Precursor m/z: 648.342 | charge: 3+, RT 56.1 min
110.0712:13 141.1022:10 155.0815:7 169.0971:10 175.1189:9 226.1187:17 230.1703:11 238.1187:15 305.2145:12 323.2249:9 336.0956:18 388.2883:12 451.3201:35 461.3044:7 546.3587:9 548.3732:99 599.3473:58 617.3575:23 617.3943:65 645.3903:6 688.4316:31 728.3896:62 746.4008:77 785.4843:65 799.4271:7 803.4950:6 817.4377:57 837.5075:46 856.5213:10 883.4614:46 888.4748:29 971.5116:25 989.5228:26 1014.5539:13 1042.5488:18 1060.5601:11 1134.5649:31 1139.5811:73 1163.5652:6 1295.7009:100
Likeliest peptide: (tmtpro)-NPTEAATAPAS(ph)PK(tmtpro), near certain
Modifications: a TMTpro tag on the N-terminus, phosphorylation on S11 and a TMTpro tag on K13
Molecular formula: C69[13C]14H138N17[15N]4O29P
Theoretical neutral mass: 1942.0058 Da
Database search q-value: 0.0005
Species: Rattus norvegicus
Order taken from the database: N1-T3, P9-S11
Matched peaks: y1+ +K(tmtpro) 451.3201, y2+ +P 548.3732, y5+ +PAS(ph) 883.4614, b3+ +(tmtpro)-NPT 617.3575, b4+ +E 746.4008, b5+ +A 817.4377, b6+ +A 888.4748, b7+ +T 989.5228, b8+ +A 1060.5601, y3-H3PO4+ 617.3943, y4-H3PO4+ 688.4316, y5-H3PO4+ 785.4843, y6-H3PO4+ 856.5213, b3-H2O+ 599.3473, b4-H2O+ 728.3896, b5-H2O+ 799.4271, b7-H2O+ 971.5116, b8-H2O+ 1042.5488, internal AP-CO 141.1022, internal AP 169.0971, internal PAS(ph) 336.0956, whole tag 305.2145

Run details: The specimen is from Rattus norvegicus. enzyme=trypsin. Acquisition was done on Q Exactive HF.